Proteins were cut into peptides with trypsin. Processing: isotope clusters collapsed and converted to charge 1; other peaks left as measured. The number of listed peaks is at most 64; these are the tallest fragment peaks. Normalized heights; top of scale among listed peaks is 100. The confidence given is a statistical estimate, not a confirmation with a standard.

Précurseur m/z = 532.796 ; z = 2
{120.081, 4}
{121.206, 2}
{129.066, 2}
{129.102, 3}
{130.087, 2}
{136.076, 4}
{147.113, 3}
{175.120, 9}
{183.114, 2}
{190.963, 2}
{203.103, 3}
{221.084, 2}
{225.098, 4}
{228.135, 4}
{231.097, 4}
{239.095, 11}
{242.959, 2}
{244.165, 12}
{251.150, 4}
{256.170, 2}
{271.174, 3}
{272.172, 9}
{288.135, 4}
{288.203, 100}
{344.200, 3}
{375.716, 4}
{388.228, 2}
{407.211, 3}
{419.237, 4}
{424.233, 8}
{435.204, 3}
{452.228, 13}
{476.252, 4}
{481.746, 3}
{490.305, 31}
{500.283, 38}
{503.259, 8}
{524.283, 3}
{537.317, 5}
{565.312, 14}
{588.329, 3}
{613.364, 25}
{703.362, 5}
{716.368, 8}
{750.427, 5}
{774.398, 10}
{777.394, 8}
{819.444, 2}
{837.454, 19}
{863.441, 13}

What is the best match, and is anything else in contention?
1) LNSHLPDIR, probability 99%

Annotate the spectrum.
175.120,y1
225.098,int. SH
228.135,b2
251.150,int. HL
271.174,y2-NH3
288.203,y2
375.716,y6++
419.237,y7++
424.233,a4
435.204,b4-NH3
452.228,b4
476.252,y8++
500.283,y4
524.283,precursor-NH3++
537.317,a5
565.312,b5
613.364,y5
750.427,y6
777.394,b7
819.444,y7-H2O
837.454,y7

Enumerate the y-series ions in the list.
y1, y2, y4, y5, y6, y7 and y8.

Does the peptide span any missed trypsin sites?
None present.

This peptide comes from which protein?
Uncharacterized protein LOC113494730 (LOC113494730, A0A7E5VL01, Trichoplusia ni), residues 555 to 563.

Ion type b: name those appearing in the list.
b2, b4, b5 and b7.